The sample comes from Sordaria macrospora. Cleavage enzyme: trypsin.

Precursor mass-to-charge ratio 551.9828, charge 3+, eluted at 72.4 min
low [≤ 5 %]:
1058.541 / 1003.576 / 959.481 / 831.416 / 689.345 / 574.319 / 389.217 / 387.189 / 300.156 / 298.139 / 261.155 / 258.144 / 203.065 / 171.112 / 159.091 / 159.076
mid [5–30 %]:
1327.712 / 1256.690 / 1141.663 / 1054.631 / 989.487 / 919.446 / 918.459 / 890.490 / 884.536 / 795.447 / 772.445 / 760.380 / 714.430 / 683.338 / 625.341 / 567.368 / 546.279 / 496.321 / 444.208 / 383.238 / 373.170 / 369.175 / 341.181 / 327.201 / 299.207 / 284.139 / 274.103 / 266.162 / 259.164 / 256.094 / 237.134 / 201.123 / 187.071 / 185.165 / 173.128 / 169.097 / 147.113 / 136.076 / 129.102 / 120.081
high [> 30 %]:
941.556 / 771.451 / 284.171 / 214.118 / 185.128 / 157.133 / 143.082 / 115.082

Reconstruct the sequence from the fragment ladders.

Precursor m/z = 551.9828, charge = 3+, neutral mass = 1652.927 Da.

y ions read from the C-terminal end; the starting point is water plus a proton (19.018):
y1 147.113: +128.095 = K
y2 284.171: +137.058 = H
y3 383.238: +99.067 = V
y4 496.321: +113.083 = L/I
y5 567.368: +71.047 = A
y6 714.430: +147.062 = F
y7 771.451: +57.021 = G
y8 884.536: +113.085 = L/I
y9 941.556: +57.020 = G
y10 1054.631: +113.075 = L/I
y11 1141.663: +87.032 = S
y12 1256.690: +115.027 = D
y13 1327.712: +71.022 = A
End of the y ladder to MH+: 326.22 = an unassigned stretch

Reading the b ions from the N-terminus, with a proton (1.007) as the start:
b2 143.082: +142.075 = maybe A + A
b3 214.118: +71.036 = A
b4 327.201: +113.083 = L/I

These singly charged ions give only part of the sequence: [142.075]ALADSLGLGFALVHK. Each L may be isoleucine.

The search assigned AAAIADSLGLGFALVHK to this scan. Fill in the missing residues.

142.075 Da is AA, whose residues add up to 142.074.
Its calculated mass is 1652.925 Da, and the precursor gives 1652.927.

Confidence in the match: 99%
Peak labels: {"y1": 147.113, "y2": 284.171, "y3": 383.238, "y4": 496.321, "y5": 567.368, "y6": 714.430, "y7": 771.451, "y8": 884.536, "y9": 941.556, "y10": 1054.631, "y11": 1141.663, "y12": 1256.690, "y13": 1327.712, "b2": 143.082, "b3": 214.118, "b4": 327.201, "y1-H2O": 129.102, "y2-H2O": 266.162, "a4": 299.207, "int. AI-CO": 157.133, "int. AD-CO": 159.076, "int. LG": 171.112, "int. SL-CO": 173.128, "int. AI": 185.128, "int. AD": 187.071, "int. SL": 201.123, "int. DS": 203.065, "int. VH": 237.134, "int. ADS-H2O": 256.094, "int. SLG": 258.144, "int. ADS": 274.103, "int. IAD": 300.156, "int. DSLG": 373.170, "int. IADS": 387.189, "int. LGFA": 389.217, "imm. F": 120.081}
Probably mixed in: EAPWLVYIHGGAWR, 3+, precursor 552.29. Ions: b3 298.139, y5 546.279, y6 683.338, y8 959.481